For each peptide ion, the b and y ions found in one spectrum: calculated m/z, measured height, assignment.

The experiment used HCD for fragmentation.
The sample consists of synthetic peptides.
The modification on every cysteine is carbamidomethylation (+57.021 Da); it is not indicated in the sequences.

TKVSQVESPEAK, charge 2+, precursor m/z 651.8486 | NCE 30
147.11|25 (y1)
218.15|28 (y2)
230.15|70 (b2)
329.22|35 (b3)
444.25|22 (y4)
531.28|24 (y5)
660.32|27 (y6)
759.39|24 (y7)
887.45|25 (y8)
974.48|100 (y9)
1073.55|72 (y10)

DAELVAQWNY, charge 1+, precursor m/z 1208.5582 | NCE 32
182.08|1 (y1)
187.07|20 (b2)
296.12|6 (y2)
316.11|100 (b3)
429.20|77 (b4)
482.20|7 (y3)
528.27|30 (b5)
599.30|15 (b6)
610.26|2 (y4)
727.36|3 (b7)
913.44|6 (b8)
1027.48|1 (b9)

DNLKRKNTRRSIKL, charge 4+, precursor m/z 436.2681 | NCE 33
132.10|13 (y1)
230.08|18 (b2)
260.20|3 (y2)
314.18|1 (b5 2+)
343.16|1 (b3)
373.28|1 (y3)
376.22|2 (b9 3+)
378.23|1 (b6 2+)
386.76|1 (y6 2+)
424.61|13 (y10 3+)
428.25|16 (b10 3+)
437.29|2 (y7 2+)
457.26|2 (b11 3+)
460.31|2 (y4)
467.30|54 (y11 3+)
494.31|10 (y8 2+)
494.96|5 (b12 3+)
505.00|100 (y12 3+)
537.66|48 (b13 3+)
543.01|38 (y13 3+)
558.35|5 (y9 2+)

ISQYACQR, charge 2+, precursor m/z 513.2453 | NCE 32
175.12|9 (y1)
201.12|16 (b2)
267.63|4 (y4 2+)
303.18|10 (y2)
329.18|4 (b3)
349.16|1 (y5 2+)
413.19|3 (y6 2+)
456.70|3 (y7 2+)
463.21|28 (y3)
492.25|1 (b4)
534.25|62 (y4)
697.31|100 (y5)
825.37|44 (y6)
912.40|73 (y7)

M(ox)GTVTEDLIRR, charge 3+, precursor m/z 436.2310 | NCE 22
175.12|3 (y1)
205.06|31 (b2)
222.66|1 (y3 2+)
279.20|21 (y4 2+)
306.11|6 (b3)
331.22|1 (y2)
336.71|10 (y5 2+)
401.23|18 (y6 2+)
405.18|1 (b4)
444.30|1 (y3)
451.76|100 (y7 2+)
501.29|62 (y8 2+)
551.81|43 (y9 2+)
557.39|1 (y4)
566.79|1 (b10 2+)
580.33|61 (y10 2+)
750.30|1 (b7)

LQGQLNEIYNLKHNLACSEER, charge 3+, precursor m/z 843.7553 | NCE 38
175.12|37 (y1)
242.15|58 (b2)
299.17|27 (b3)
304.16|22 (y2)
427.23|4 (b4)
520.24|16 (y4)
558.25|15 (y9 2+)
622.30|12 (y10 2+)
678.84|6 (y11 2+)
680.27|20 (y5)
751.30|41 (y6)
817.39|8 (y13 2+)
864.39|27 (y7)
873.93|4 (y14 2+)
978.43|62 (y8)
995.48|9 (y16 2+)
1115.49|100 (y9)
1144.56|8 (y19 2+)
1243.58|39 (y10)
1356.67|10 (y11)
1470.71|20 (y12)
1633.78|16 (y13)

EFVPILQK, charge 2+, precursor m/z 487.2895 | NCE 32
147.11|12 (y1)
275.17|12 (y2)
277.12|32 (b2)
299.70|44 (y5 2+)
388.26|28 (y3)
501.34|8 (y4)
598.39|100 (y5)
697.46|13 (y6)

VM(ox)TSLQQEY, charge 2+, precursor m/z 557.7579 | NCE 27
182.08|100 (y1)
247.11|23 (b2)
311.12|5 (y2)
348.16|5 (b3)
435.19|10 (b4)
548.27|40 (b5)
676.33|26 (b6)
804.39|15 (b7)
933.43|13 (b8)

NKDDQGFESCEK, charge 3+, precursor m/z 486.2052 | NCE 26
147.11|5 (y1)
237.10|1 (b4 2+)
243.15|4 (b2)
262.11|2 (y4 2+)
276.16|5 (y2)
301.13|4 (b5 2+)
326.63|1 (y5 2+)
329.64|7 (b6 2+)
358.17|2 (b3)
400.17|10 (y6 2+)
403.18|1 (b7 2+)
428.68|1 (y7 2+)
436.19|9 (y3)
473.20|7 (b4)
523.22|57 (y4)
601.26|6 (b5)
652.26|100 (y5)
658.28|42 (b6)
671.78|2 (y11 2+)
799.33|20 (y6)
805.35|7 (b7)
856.35|20 (y7)

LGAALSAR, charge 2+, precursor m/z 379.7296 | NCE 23
171.11|38 (b2)
175.12|11 (y1)
242.15|22 (b3)
246.16|3 (y2)
294.68|7 (y6 2+)
313.19|11 (b4)
333.19|28 (y3)
426.27|3 (b5)
446.27|44 (y4)
517.31|55 (y5)
588.35|46 (y6)
645.37|100 (y7)

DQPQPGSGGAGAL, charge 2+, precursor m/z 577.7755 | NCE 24
132.10|18 (y1)
203.14|8 (y2)
244.09|36 (b2)
260.16|6 (y3)
331.20|2 (y4)
341.15|3 (b3)
388.22|2 (y5)
445.24|9 (y6)
469.20|29 (b4)
532.27|3 (y7)
566.26|2 (b5)
589.29|2 (y8)
623.28|1 (b6)
686.35|100 (y9)
710.31|7 (b7)
767.33|1 (b8)
814.41|1 (y10)
824.35|2 (b9)
895.39|5 (b10)
911.46|11 (y11)
952.41|10 (b11)
1023.45|10 (b12)

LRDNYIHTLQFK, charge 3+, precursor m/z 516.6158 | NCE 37
147.11|37 (y1)
250.13|1 (b4 2+)
270.19|7 (b2)
294.18|44 (y2)
331.67|4 (b5 2+)
385.22|13 (b3)
387.22|17 (y6 2+)
388.21|1 (b6 2+)
422.24|13 (y3)
456.74|57 (b7 2+)
499.26|86 (b4)
507.26|61 (b8 2+)
535.32|22 (y4)
563.80|14 (b9 2+)
582.31|2 (y9 2+)
627.83|9 (b10 2+)
636.37|32 (y5)
662.33|100 (b5)
701.37|1 (b11 2+)
773.43|22 (y6)
775.41|78 (b6)
886.51|2 (y7)
912.47|7 (b7)
1013.52|1 (b8)
1126.60|1 (b9)